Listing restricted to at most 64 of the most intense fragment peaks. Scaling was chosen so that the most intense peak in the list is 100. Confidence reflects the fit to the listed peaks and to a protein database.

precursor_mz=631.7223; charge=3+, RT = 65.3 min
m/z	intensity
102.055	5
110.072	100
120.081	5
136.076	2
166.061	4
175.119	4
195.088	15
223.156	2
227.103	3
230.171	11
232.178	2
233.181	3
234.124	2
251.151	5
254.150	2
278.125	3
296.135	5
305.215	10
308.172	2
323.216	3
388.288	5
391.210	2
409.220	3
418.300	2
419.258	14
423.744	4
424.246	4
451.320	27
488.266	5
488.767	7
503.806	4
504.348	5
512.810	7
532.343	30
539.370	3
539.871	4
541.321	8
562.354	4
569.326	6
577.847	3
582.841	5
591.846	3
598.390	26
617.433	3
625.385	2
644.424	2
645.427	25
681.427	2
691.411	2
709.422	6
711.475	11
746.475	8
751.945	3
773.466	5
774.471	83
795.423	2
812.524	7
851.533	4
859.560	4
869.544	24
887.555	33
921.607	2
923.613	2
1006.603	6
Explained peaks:
102.055 → immonium E
110.072 → immonium H
120.081 → immonium F
195.088 → int HG
223.156 → int IH-CO
251.151 → int IH
278.125 → int HGT-H2O
296.135 → int HGT
305.215 → whole tag
308.172 → int IHG
409.220 → int IHGT
419.258 → b1
451.320 → y1
503.806 → y6^2
504.348 → a2
512.810 → b6^2
532.343 → b2
541.321 → b7^2
582.841 → b8-H2O^2
591.846 → b8^2
598.390 → y2
617.433 → a3
645.427 → b3
711.475 → y3
746.475 → a4
774.471 → b4
812.524 → y4
851.533 → y5-H2O
859.560 → a5
869.544 → y5
887.555 → b5
1006.603 → y6
Ranking:
  [TMTpro]-NLLEIHGTLFK[TMTpro] (0.99)
Modifications: a TMTpro tag on the N-terminus and a TMTpro tag on K11
Calculated mass: 1892.1381 Da
Mass error: +3.7 ppm
Bond coverage: 10 of 10
Organism: Mus musculus
Neutral mass: 1892.145 Da
Stretches of unproven order: none

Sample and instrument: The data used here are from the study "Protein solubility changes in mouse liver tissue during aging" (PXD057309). This one is from Mus musculus. Sample conditions: run type: fraction series; material: liver; fraction: 15. The protein sample was treated with trypsin for digestion. The fragmentation method was HCD, and the measurements were made on Orbitrap Exploris 480.